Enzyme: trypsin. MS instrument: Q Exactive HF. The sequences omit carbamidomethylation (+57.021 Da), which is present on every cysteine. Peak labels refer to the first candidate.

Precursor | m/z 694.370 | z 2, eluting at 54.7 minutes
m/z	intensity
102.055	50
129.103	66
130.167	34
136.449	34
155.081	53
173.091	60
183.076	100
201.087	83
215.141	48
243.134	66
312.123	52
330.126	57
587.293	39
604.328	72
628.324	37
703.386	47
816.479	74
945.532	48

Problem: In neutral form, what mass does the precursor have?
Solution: That works out to 1386.725 Da: (m/z − 1.00728) × 2.

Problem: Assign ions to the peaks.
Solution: 604.328 [y5], 703.386 [y6], 816.479 [y7], 945.532 [y8], 201.087 [b2], 330.126 [b3], 129.103 [y1-H2O], 587.293 [y5-NH3], 183.076 [b2-H2O], 312.123 [b3-H2O], 102.055 [a1], 173.091 [a2], 243.134 [int(EL)]

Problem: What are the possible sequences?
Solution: EAELELVKEEAK (confident, 99%)

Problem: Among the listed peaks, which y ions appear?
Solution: y5, y6, y7 and y8.

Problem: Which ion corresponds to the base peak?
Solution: m/z 183.076 is identified as b2-H2O, representing the first 2 residues (EA), charge 1+ after loss of water.

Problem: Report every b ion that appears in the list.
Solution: b2 and b3.

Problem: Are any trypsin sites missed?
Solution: Uncut after K8; total 1.